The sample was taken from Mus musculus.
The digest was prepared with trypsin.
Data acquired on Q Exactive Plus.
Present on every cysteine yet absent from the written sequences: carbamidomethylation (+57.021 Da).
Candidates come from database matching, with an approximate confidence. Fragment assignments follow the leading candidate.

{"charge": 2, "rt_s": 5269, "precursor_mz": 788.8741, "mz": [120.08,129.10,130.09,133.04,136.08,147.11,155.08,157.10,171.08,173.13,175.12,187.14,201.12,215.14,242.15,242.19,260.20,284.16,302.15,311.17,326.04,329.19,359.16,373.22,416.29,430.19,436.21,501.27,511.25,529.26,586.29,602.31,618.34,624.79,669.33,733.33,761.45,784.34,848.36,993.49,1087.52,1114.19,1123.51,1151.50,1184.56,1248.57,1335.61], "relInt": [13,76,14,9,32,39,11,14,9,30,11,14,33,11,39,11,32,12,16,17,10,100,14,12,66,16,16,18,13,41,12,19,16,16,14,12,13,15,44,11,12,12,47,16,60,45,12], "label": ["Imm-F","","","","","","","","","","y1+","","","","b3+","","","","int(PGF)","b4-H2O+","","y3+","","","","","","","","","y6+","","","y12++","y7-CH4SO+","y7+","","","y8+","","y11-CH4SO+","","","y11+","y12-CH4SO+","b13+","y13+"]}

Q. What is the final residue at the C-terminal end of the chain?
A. Arginine, R.

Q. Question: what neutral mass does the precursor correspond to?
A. M = (m/z − 1.00728) × 2 = 1575.734 Da.

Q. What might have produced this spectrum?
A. AGLSPGFVDM[Oxidation]GAEPGR (0.99)

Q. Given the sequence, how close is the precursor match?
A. From the calculated m/z, 788.8748, an error of -0.9 ppm follows.

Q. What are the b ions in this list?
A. b3 and b13.